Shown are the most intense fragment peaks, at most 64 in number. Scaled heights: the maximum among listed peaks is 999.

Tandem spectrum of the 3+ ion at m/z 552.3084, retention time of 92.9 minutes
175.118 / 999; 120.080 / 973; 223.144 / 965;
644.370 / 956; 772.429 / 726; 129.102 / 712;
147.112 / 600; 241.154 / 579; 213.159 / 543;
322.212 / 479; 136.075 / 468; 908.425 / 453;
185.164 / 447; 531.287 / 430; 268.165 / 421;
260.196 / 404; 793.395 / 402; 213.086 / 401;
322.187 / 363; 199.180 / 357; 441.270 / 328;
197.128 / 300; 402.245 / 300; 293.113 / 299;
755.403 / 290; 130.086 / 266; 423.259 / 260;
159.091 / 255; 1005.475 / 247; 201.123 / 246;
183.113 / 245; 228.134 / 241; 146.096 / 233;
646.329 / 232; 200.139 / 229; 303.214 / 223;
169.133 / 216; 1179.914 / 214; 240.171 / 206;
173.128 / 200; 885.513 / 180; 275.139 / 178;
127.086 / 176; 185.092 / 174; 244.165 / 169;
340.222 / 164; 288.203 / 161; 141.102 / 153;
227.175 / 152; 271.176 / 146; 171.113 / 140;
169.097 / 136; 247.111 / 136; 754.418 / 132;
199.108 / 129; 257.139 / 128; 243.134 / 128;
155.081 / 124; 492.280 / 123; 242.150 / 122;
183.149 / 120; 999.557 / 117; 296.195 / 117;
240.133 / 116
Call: (+26.02)-LTVTSQNLQLENLR
Est. probability: 0.90
Lower-ranked matches: none close
Modified residues: an acetaldehyde adduct on the N-terminus; Calculated monoisotopic mass: 1653.9050 Da; Precursor mass error: -1.0 ppm; Matched intensity: 39%; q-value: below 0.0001; Residues whose order the peaks leave open: L1-T2, S5-Q6
Annotation:
ion	m/z
y1	175.118
y2	288.203
y3	402.245
y4	531.287
y5	644.370
y6	772.429
y7	885.513
y8	999.557
b2	241.154
b3	340.222
b4	441.270
y2-NH3	271.176
y4-H2O++	257.139
y6-H2O	754.418
y6-NH3	755.403
b2-H2O	223.144
b3-H2O	322.212
b4-H2O	423.259
a2	213.159

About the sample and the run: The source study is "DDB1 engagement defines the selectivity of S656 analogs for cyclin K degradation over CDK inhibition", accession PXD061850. Sample source (organism): Homo sapiens. The sample: strain: OCI-AML5; material: cells. Digestion was done with trypsin. Mass spectrometer Q Exactive HF, fragmentation HCD.